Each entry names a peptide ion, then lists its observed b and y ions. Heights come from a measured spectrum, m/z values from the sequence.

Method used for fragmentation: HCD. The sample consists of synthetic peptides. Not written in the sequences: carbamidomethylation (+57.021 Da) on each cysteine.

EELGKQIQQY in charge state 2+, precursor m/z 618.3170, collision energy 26
182.081 70 y1
259.092 100 b2
310.140 93 y2
372.177 12 b3
399.721 5 b7(2+)
429.198 3 b4
432.732 2 y7(2+)
438.198 25 y3
463.751 12 b8(2+)
489.274 25 y8(2+)
527.780 18 b9(2+)
551.282 4 y4
557.293 5 b5
679.341 5 y5
685.352 16 b6
798.436 38 b7
807.436 11 y6
864.457 68 y7
926.494 52 b8
977.541 46 y8
1054.553 8 b9

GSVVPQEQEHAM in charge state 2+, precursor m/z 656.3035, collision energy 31
145.061 1 b2
150.058 1 y1
221.095 2 y2
244.129 36 b3
343.198 9 b4
358.154 8 y3
436.682 1 y7(2+)
440.250 1 b5
485.208 47 y8(2+)
487.197 4 y4
534.743 5 y9(2+)
615.255 3 y5
744.298 10 y6
872.357 4 y7
969.409 100 y8
1068.478 6 y9

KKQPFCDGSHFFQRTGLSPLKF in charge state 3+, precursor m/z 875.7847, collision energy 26
129.102 66 b2(2+)
166.086 4 y1
257.197 20 b2
294.181 33 y2
385.256 37 b3
504.318 14 y4
591.350 3 y5
593.277 6 b10(2+)
666.811 7 b11(2+)
740.346 9 b12(2+)
789.408 5 b6
789.433 5 y13(2+)
804.375 3 b13(2+)
861.460 28 y15(2+)
882.425 5 b14(2+)
904.435 13 b7
918.973 3 y16(2+)
961.456 3 b8
961.460 3 b16(2+)
998.989 7 y17(2+)
1018.002 13 b17(2+)
1048.488 3 b9
1061.518 27 b18(2+)
1072.523 4 y18(2+)
1121.049 100 y19(2+)
1166.586 63 b20(2+)
1185.078 17 y20(2+)
1249.126 6 y21(2+)

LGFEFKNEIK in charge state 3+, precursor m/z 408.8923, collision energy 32
147.113 100 y1
171.113 21 b2
260.197 73 y2
316.192 3 y5(2+)
318.181 4 b3
389.239 9 y3
389.727 20 y6(2+)
447.224 3 b4
454.248 10 y7(2+)
483.240 3 b8(2+)
503.282 61 y4
527.782 25 y8(2+)
556.293 62 y9(2+)
631.377 54 y5
778.446 92 y6
907.488 71 y7
965.473 6 b8

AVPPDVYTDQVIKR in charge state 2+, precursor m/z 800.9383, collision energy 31
171.113 1 b2
175.119 3 y1
268.166 1 b3
303.214 1 y2
561.319 1 y9(2+)
618.833 1 y10(2+)
643.425 2 y5
667.359 8 y11(2+)
715.886 100 y12(2+)
758.452 1 y6
859.500 2 y7
1022.563 4 y8
1121.631 2 y9
1236.658 2 y10
1333.711 4 y11
1430.764 2 y12

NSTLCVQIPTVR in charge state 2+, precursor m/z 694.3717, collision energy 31
175.119 31 y1
202.082 19 b2
274.187 2 y2
303.130 9 b3
375.235 21 y3
416.214 4 b4
472.288 90 y4
486.768 3 y8(2+)
576.245 2 b5
585.372 25 y5
713.430 55 y6
812.499 49 y7
972.530 100 y8
1085.614 39 y9
1186.661 14 y10

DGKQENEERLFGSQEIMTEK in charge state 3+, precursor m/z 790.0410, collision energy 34
147.113 100 y1
276.155 27 y2
301.151 14 b3
377.203 66 y3
429.209 28 b4
508.244 42 y4
543.744 11 b9(2+)
558.252 11 b5
621.328 12 y5
702.331 8 b12(2+)
750.370 7 y6
784.393 30 y13(2+)
809.876 15 b14(2+)
874.398 29 b15(2+)
970.457 39 y16(2+)
1022.482 14 y9
1034.486 31 y17(2+)

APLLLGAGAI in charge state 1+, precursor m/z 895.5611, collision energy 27
132.102 2 y1
169.097 9 b2
203.139 2 y2
260.160 5 y3
282.181 42 b3
331.198 5 y4
388.219 11 y5
395.265 100 b4
501.303 48 y6
508.349 94 b5
565.371 77 b6
614.387 25 y7
636.408 94 b7
693.429 62 b8
727.471 2 y8
764.466 78 b9
824.524 9 y9

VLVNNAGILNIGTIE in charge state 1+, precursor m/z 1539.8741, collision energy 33
213.160 100 b2
261.145 19 y2
312.228 28 b3
426.271 21 b4
532.298 30 y5
540.314 50 b5
611.351 89 b6
668.373 95 b7
781.457 81 b8
894.541 43 b9
1008.584 28 b10
1121.668 51 b11

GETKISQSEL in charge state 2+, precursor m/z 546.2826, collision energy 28
132.102 76 y1
187.071 90 b2
288.119 17 b3
348.177 38 y3
416.214 23 b4
480.735 10 b9(2+)
529.298 31 b5
563.267 11 y5
616.330 25 b6
676.351 42 y6
744.389 58 b7
804.446 29 y7
831.421 35 b8
905.494 100 y8
960.463 57 b9

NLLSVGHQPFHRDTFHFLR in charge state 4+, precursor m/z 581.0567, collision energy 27
175.119 2 y1
228.134 13 b2
286.669 1 y4(2+)
341.218 7 b3
410.727 2 y6(2+)
428.250 1 b4
491.590 1 y11(3+)
546.291 1 y8(2+)
579.962 5 y13(3+)
598.969 16 y14(3+)
614.820 2 y9(2+)
631.992 13 y15(3+)
661.003 68 y16(3+)
688.355 1 y10(2+)
698.698 100 y17(3+)
716.369 2 b18(3+)
719.399 1 y5
736.392 4 y18(3+)
736.881 22 y11(2+)
751.387 1 b13(2+)
800.910 6 y12(2+)
801.910 2 b14(2+)
869.440 4 y13(2+)
897.950 9 y14(2+)
947.485 2 y15(2+)
991.001 1 y16(2+)

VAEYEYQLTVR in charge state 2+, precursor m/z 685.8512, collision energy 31
171.113 98 b2
175.119 21 y1
274.187 12 y2
300.155 48 b3
375.235 36 y3
390.224 2 y6(2+)
454.745 1 y7(2+)
463.219 6 b4
488.319 39 y4
536.277 3 y8(2+)
592.261 4 b5
616.378 47 y5
755.325 1 b6
779.441 100 y6
883.383 1 b7
908.484 82 y7
1071.547 76 y8
1200.589 40 y9
1271.627 17 y10

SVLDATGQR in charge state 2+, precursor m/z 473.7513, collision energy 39
175.119 24 y1
187.108 46 b2
300.192 1 b3
303.178 2 y2
360.199 16 y3
415.219 1 b4
461.247 24 y4
532.284 100 y5
647.311 76 y6
760.395 74 y7
859.463 1 y8

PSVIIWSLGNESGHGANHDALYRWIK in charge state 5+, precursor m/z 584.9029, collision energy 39
147.113 75 y1
185.092 60 b2
260.197 21 y2
284.160 100 b3
397.245 92 b4
446.276 8 y3
510.329 28 b5
532.798 9 y8(2+)
602.377 12 y4
658.349 20 y10(2+)
722.378 23 y12(2+)
765.441 28 y5
783.440 14 b7
790.908 21 y13(2+)
819.418 19 y14(2+)
862.934 24 y15(2+)
878.525 13 y6
927.456 12 y16(2+)
949.562 32 y7
1012.988 13 y18(2+)
1064.589 24 y8